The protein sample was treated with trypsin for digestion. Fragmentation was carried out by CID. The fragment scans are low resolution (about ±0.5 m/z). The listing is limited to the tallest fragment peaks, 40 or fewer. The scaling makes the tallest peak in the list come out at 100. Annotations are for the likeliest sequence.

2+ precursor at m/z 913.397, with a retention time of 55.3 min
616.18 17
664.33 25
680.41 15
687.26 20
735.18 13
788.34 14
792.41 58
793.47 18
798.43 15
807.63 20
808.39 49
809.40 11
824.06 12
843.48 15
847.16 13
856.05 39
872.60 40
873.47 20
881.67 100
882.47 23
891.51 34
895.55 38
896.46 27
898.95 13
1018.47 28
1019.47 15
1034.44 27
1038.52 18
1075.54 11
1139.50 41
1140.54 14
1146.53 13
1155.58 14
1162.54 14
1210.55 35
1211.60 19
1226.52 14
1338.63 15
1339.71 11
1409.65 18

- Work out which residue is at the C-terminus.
  The residue is arginine (R).

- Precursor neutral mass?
  Computed: 1824.779 Da. Method: (m/z − 1.00728) × 2.

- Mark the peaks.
  664.33 y6, 792.41 y8 +GA, 891.51 y9 +V, 1038.52 y10 +M[+15.9949], 1139.50 y11 +T, 1210.55 y12 +A, 1338.63 y13 +Q, 1409.65 y14 +A, 807.63 y16²⁺ +GM[+15.9949], 856.05 y17²⁺ +P, 616.18 b6, 687.26 b7 +A, 788.34 b8 +T, 1034.44 b10 +M[+15.9949]V, 1162.54 b12 +GA, 793.47 y8 iso1, 1140.54 y11 iso1, 1211.60 y12 iso1, 1339.71 y13 iso1

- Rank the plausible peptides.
  DPGM[+15.9949]AQATM[+15.9949]VGATADAMR, very high, 98%